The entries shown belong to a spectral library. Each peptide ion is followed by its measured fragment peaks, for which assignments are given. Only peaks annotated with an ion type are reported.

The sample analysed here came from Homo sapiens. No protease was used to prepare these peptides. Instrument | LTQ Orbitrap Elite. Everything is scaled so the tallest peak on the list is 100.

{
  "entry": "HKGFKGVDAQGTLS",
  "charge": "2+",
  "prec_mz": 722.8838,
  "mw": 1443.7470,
  "productMz": [248.1518,266.1619,470.2517,505.2623,534.7836,554.2890,558.2889,563.2945,576.2999,598.3473,604.8141,613.8188,654.3533,661.3555,670.3611,673.3175,691.3279,713.8774,754.4375,847.4168,869.4652,940.5042,975.5136,1068.5610,1122.5824,1125.5801,1161.5930,1179.6035],
  "i": [3,6,4,2,10,2,2,5,10,5,12,23,9,39,100,2,2,12,8,2,22,7,2,5,2,2,3,27],
  "assignment": ["b2-H2O","b2","b4","y5","b10^2+","b11-H2O^2+","y6-H2O","b11^2+","y6","b5","b12-H2O^2+","b12^2+","y13^2+","b13-H2O^2+","b13^2+","y7-H2O","y7","parent-H2O^2+","b7","y9","b8","b9","y10","b10","y11","b11","y12-H2O","y12"]
}
Est. probability: 0.99

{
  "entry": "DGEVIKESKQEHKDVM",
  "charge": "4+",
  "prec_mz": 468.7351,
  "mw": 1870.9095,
  "productMz": [150.0586,284.0884,302.0986,367.8506,383.1565,401.1674,410.8638,439.9786,440.2292,453.5633,491.2580,492.2469,524.2807,541.9363,542.2710,551.2726,567.2952,574.9608,586.3022,606.7892,615.7944,679.8418,753.3784,771.3884],
  "i": [3,5,10,52,3,7,4,35,41,20,37,4,100,5,6,12,63,73,58,5,14,10,6,3],
  "assignment": ["y1","b3-H2O","b3","y9^3+","b4-H2O","b4","y10^3+","y15^4+","y15^4+ isotope","y11^3+","y12^3+","y4","y13^3+","b14^3+","y9-H2O^2+","y9^2+","y14^3+","b15^3+","y15^3+","y10-H2O^2+","y10^2+","y11^2+","b7-H2O","b7"]
}
Est. probability: 0.99